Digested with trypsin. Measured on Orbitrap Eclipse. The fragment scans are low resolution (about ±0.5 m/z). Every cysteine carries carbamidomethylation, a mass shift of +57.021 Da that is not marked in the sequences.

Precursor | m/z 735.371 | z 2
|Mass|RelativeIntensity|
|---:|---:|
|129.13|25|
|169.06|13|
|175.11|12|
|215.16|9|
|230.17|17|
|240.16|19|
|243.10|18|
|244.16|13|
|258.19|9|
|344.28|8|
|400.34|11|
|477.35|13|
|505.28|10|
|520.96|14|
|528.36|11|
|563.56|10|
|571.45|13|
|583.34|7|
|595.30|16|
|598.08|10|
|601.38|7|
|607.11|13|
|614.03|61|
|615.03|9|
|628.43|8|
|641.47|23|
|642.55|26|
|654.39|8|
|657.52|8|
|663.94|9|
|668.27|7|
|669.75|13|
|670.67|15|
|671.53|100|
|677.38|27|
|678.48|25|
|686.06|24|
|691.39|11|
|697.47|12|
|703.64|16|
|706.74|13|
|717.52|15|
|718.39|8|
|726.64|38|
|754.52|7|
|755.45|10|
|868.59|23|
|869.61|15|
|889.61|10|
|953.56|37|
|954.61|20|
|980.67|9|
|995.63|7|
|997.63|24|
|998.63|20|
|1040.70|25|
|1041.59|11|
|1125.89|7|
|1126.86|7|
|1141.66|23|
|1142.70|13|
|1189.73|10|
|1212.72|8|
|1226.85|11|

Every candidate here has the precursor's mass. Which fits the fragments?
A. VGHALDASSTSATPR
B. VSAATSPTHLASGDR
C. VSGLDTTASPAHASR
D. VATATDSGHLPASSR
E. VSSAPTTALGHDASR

Choose B, VSAATSPTHLASGDR.

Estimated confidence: very strong, 99%
What each peak is:
- 169.06: b2-H2O+
- 175.11: y1+
- 230.17: a3+
- 240.16: b3-H2O+
- 258.19: b3+
- 477.35: y9++
- 505.28: y5+
- 520.96: y10++
- 571.45: y11++
- 601.38: y6-NH3+
- 607.11: y12++
- 642.55: y13++
- 686.06: y14++
- 697.47: b8-H2O+
- 726.64: parent-H2O++
- 755.45: y7+
- 953.56: y9+
- 954.61: y9+ 13C
- 1040.70: y10+
- 1041.59: y10+ 13C
- 1141.66: y11+
- 1142.70: y11+ 13C
- 1212.72: y12+